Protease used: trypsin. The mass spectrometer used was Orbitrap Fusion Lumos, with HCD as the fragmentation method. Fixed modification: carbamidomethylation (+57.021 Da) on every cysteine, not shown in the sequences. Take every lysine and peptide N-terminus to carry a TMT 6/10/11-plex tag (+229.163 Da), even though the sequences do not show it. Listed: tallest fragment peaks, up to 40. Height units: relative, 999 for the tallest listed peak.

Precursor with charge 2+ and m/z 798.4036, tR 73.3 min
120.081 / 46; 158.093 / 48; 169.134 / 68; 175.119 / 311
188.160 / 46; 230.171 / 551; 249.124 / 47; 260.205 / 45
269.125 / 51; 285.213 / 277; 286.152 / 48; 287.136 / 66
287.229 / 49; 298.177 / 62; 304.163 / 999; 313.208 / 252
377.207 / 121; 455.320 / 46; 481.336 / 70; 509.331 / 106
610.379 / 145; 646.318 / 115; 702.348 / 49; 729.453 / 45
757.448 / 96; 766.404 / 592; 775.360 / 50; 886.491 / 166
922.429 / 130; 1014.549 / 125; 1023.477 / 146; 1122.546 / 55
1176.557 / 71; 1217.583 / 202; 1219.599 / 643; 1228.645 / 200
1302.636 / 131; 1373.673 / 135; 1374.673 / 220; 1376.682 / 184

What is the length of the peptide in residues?
Number of residues: 11.

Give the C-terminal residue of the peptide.
Arginine (R).

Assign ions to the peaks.
imm F	120.08
y1-NH3	158.09
y1	175.12
tag ion	230.17
internal TF	249.12
y2-H2O	286.15
y2-NH3	287.14
internal PVT	298.18
y2	304.16
b1	377.21
b3-CH4SO	509.33
b4-CH4SO	610.38
y5	646.32
internal PVTFEQ	702.35
b5-CH4SO	757.45
parent-CH4SO++	766.40
y6	775.36
b6-CH4SO	886.49
y7	922.43
b7-CH4SO	1014.55
y8	1023.48
y9	1122.55
y10	1219.60
b9-CH4SO	1228.65

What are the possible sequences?
1. M[Oxidation]PVTFEQVDER	99%

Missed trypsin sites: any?
No missed cleavages.

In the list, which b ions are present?
b1.

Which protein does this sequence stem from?
Carboxyl-terminal protease (Dhaf_4427, B8FVN0), residues 498 to 508.

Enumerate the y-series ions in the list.
y1, y2, y5, y6, y7, y8, y9 and y10.